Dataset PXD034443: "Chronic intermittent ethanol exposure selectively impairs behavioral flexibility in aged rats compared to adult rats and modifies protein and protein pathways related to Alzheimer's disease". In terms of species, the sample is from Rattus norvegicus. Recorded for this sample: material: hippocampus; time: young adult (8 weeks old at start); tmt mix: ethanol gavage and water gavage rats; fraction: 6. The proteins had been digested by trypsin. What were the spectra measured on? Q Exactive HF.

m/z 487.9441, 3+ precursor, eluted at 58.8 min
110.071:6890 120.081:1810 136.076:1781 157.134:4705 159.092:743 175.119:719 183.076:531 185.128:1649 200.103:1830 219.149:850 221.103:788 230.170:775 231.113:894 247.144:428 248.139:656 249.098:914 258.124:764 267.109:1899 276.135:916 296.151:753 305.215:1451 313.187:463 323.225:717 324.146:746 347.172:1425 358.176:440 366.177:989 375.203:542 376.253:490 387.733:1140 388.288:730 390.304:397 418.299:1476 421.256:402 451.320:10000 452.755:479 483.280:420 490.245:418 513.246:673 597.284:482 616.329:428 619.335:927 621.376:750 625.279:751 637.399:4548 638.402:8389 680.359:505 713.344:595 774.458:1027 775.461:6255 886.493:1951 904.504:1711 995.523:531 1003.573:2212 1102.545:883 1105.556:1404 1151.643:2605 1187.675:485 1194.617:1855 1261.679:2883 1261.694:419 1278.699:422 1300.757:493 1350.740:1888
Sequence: LAQFVEHWK[TMTpro]
How sure: 0.98
Chemical formula: C64[13C]7H105N15[15N]2O16; Monoisotopic mass: 1460.8101 Da; Observed mass: 1460.810 Da
Annotated peaks: 451.320 is y1; 637.399 is y2; 774.458 is y3; 387.733 is y3++; 185.128 is b2; 313.187 is b3; 157.134 is a2; 347.172 is internal AQF; 366.177 is internal VEH; 375.203 is internal QFV; 513.246 is internal FVEH; 110.071 is imm. H; 120.081 is imm. F; 159.092 is imm. W; 305.215 is cleaved tag